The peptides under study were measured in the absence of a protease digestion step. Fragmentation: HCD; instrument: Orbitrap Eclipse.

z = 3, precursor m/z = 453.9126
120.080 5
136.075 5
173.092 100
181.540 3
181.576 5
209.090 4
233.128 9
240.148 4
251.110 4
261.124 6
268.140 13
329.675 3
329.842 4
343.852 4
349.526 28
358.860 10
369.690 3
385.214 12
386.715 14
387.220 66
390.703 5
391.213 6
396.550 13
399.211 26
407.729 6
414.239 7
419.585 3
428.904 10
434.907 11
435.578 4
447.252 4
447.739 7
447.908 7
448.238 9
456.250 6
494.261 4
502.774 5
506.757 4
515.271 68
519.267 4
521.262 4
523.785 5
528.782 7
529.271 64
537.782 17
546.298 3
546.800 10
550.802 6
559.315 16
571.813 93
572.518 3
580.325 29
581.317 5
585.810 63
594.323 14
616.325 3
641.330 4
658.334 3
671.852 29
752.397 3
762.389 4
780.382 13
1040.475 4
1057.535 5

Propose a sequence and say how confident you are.
[Gln->pyro-Glu]-QRFSRRPYLPG
Estimated probability: 99%

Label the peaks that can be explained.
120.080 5 imm F
136.075 5 imm Y
173.092 100 y2
181.540 3 ?
181.576 5 ?
209.090 4 ?
233.128 9 internal-PY-CO
240.148 4 a2
251.110 4 b2-NH3
261.124 6 internal-PY
268.140 13 b2
329.675 3 b5^2
329.842 4 ?
343.852 4 ?
349.526 28 ?
358.860 10 ?
369.690 3 ?
385.214 12 ?
386.715 14 ?
387.220 66 ?
390.703 5 ?
391.213 6 ?
396.550 13 ?
399.211 26 b6-NH3^2
407.729 6 b6^2
414.239 7 ?
419.585 3 ?
428.904 10 ?
434.907 11 ?
435.578 4 ?
447.252 4 ?
447.739 7 b7-NH3^2
447.908 7 precursor-H2O^3
448.238 9 precursor-NH3^3
456.250 6 b7^2
494.261 4 ?
502.774 5 ?
506.757 4 ?
515.271 68 ?
519.267 4 ?
521.262 4 ?
523.785 5 ?
528.782 7 b8-H2O^2
529.271 64 b8-NH3^2
537.782 17 b8^2
546.298 3 ?
546.800 10 y9^2
550.802 6 ?
559.315 16 ?
571.813 93 ?
572.518 3 ?
580.325 29 ?
581.317 5 ?
585.810 63 b9-NH3^2
594.323 14 b9^2
616.325 3 ?
641.330 4 ?
658.334 3 b5
671.852 29 ?
752.397 3 ?
762.389 4 ?
780.382 13 ?
1040.475 4 ?
1057.535 5 b8-NH3